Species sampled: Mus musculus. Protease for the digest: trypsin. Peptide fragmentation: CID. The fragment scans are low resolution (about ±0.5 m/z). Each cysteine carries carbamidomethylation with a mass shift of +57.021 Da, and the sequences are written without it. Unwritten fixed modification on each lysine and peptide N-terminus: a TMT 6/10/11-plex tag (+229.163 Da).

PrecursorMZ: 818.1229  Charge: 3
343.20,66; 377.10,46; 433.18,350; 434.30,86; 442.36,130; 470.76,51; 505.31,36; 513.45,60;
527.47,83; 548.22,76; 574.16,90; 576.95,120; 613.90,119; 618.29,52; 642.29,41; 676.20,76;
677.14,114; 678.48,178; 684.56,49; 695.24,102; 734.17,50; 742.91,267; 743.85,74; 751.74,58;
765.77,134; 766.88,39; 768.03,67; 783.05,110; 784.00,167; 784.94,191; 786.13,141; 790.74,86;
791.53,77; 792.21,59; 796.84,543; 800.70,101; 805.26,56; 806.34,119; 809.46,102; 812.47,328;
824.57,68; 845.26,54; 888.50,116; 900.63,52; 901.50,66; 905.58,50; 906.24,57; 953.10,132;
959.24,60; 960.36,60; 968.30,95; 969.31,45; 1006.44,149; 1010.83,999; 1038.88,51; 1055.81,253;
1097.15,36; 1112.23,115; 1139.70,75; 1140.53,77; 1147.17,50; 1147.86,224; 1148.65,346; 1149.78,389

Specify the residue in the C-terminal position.
K, that is, lysine.

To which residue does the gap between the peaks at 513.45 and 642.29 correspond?
The match is glutamate (E): gap 128.84, residue mass 129.04.

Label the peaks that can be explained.
y2 +GK = 433.18 | y3 +D = 548.22 | y4 +E = 677.14 | y5 +Q = 805.26 | y6 +Y = 968.30 | y13^2 = 1006.44 | y14^2 +V = 1055.81 | b1 +L = 343.20 | b2 +V = 442.36 | b3 +A = 513.45 | b4 +E = 642.29 | b8^2 = 678.48 | b9^2 +E = 742.91 | b10^2 +Y = 824.57 | b11^2 +Q = 888.50 | b12^2 +E = 953.10 | b13^2 +D = 1010.83 | b14^2 +G = 1038.88 | y8^2 or b7^2 = 613.90 | parent-H2O^3 = 812.47 | y2+i = 434.30 | y6+i = 969.31

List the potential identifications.
LVAENLKEEYQEDGK, probability 0.99

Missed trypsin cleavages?
Cleavage was missed after K7, for a total of 1.

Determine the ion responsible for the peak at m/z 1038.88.
That's b14^2 at m/z 1038.88, in other words the first 14 residues (LVAENLKEEYQEDG), charge 2+.